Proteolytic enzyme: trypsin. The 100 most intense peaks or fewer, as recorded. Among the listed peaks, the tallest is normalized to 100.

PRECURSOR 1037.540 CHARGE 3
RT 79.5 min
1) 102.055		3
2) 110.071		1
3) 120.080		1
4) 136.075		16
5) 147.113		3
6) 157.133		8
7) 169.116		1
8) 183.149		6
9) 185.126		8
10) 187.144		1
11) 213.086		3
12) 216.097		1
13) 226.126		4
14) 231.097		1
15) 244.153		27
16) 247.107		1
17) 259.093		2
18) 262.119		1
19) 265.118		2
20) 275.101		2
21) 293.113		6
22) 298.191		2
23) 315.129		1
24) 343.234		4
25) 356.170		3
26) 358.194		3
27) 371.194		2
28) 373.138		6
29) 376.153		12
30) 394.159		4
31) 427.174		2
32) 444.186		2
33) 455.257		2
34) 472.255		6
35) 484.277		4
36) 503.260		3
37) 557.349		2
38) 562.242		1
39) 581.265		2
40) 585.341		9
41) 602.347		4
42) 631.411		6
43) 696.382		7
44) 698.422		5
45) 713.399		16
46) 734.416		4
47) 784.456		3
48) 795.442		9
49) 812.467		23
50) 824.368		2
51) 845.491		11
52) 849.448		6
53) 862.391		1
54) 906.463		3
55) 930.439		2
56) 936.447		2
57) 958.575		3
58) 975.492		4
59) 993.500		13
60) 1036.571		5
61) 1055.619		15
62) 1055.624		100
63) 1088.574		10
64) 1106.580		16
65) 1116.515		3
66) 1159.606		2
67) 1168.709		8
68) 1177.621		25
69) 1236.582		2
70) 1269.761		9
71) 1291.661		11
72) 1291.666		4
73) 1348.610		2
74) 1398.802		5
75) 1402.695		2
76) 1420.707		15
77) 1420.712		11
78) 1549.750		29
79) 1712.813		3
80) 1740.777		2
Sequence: AILDAIHDGSLANEEYETLPIFNLQVPK
Probability correct: 98%
Mods: none
Formula: C141H220N34O45
Calculated mass: 3109.5972 Da
Share of listed intensity explained: 70%
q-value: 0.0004
Measured neutral mass: 3109.598 Da
Order taken from the database: A1-I2, L3-A5, I6-H7, N23-Q25, V26-P27
Fragment matches: 147.113: y1, 343.234: y3, 698.422: y6, 845.491: y7, 958.575: y8, 1055.624: y9, 1168.709: y10, 1269.761: y11, 1398.802: y12, 185.126: b2, 484.277: b5, 734.416: b7, 849.448: b8, 906.463: b9, 993.500: b10, 1106.580: b11, 1177.621: b12, 1291.666: b13, 1420.707: b14, 1549.750: b15, 1712.813: b16, 975.492: b10-H2O, 1088.574: b11-H2O, 1159.606: b12-H2O, 1402.695: b14-H2O, 157.133: a2, 213.086: int. ET-H2O, 231.097: int. ET, 259.093: int. EE, 262.119: int. FN, 265.118: int. EY-CO, 275.101: int. EY-H2O, 293.113: int. EY, 315.129: int. ANE, 373.138: int. NEE, 376.153: int. YET-H2O, 394.159: int. YET, 472.255: int. PIFN, 503.260: int. FNLQ, 585.341: int. PIFNL, 713.399: int. PIFNLQ, 102.055: Imm-E, 110.071: Imm-H, 120.080: Imm-F, 136.075: Imm-Y